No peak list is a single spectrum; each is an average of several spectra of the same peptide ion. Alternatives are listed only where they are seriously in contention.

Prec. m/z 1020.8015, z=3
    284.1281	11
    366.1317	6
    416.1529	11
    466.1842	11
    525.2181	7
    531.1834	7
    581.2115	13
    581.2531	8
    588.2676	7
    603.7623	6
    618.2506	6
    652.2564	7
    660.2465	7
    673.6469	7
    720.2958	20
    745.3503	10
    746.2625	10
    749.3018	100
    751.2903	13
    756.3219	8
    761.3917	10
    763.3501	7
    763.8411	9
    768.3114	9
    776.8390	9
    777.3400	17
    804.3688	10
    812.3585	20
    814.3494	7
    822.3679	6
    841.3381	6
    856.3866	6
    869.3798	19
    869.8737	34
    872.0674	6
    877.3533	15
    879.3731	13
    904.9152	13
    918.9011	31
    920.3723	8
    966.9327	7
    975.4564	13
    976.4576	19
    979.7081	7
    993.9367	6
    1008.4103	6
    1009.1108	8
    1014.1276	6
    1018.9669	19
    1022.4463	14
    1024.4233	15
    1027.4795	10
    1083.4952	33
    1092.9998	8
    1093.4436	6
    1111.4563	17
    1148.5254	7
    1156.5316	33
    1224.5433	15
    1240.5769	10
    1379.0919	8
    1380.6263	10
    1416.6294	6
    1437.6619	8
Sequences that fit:
- YMQQNM[Oxidation]HVLYDLAGGVLSFQPADC[Carbamidomethyl]SSI | 60%
- YM[Oxidation]QQNMHVLYDLAGGVLSFQPADC[Carbamidomethyl]SSI | 35%
Matched peaks for the first candidate:
749.3018  y7
869.8737  b15^2+ 13C
1083.4952  b19-H2O^2+
1156.5316  b20^2+
918.9011  b16^2+
812.3585  b13^2+
720.2958  b11^2+
869.3798  b15^2+
1018.9669  b18^2+
1111.4563  y10
777.3400  b12^2+ 13C
1224.5433  y11
1024.4233  y9
877.3533  y8
975.4564  b17^2+
581.2115  y5
466.1842  y4
1380.6263  y13
1240.5769  b22^2+
768.3114  b12-NH3^2+
776.8390  b12^2+
581.2531  b9^2+
1437.6619  y14
531.1834  int(PADC[Carbamidomethyl]S)
966.9327  b17-NH3^2+
652.2564  y6
1093.4436  y10-H2O

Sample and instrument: The sample comes from Zea mays. Precursors were fragmented using CID.